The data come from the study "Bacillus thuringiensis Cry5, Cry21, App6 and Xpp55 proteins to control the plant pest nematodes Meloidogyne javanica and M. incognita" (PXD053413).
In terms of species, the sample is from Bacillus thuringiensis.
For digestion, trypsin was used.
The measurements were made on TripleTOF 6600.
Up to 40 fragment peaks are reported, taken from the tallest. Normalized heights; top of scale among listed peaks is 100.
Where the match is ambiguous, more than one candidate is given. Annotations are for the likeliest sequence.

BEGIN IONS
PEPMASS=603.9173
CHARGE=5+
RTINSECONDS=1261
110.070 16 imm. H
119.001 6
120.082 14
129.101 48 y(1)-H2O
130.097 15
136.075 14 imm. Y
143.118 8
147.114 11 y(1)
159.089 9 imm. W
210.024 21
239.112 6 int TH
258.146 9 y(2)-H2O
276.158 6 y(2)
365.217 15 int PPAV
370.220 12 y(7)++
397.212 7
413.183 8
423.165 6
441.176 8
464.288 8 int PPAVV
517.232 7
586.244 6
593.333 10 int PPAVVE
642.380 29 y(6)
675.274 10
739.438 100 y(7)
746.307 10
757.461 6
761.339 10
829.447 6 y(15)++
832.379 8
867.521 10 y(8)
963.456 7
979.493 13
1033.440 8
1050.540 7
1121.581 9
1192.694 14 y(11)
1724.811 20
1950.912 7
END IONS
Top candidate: VSDTHYAATWLLHEQAPEVKPPAVVEK 0.90
Modified residues: none
Molecular formula: C138H211N35O41
Intensity explained: 59%
Order not shown by the fragments: V1-L12, H13-A16, P17-V19, P22-V25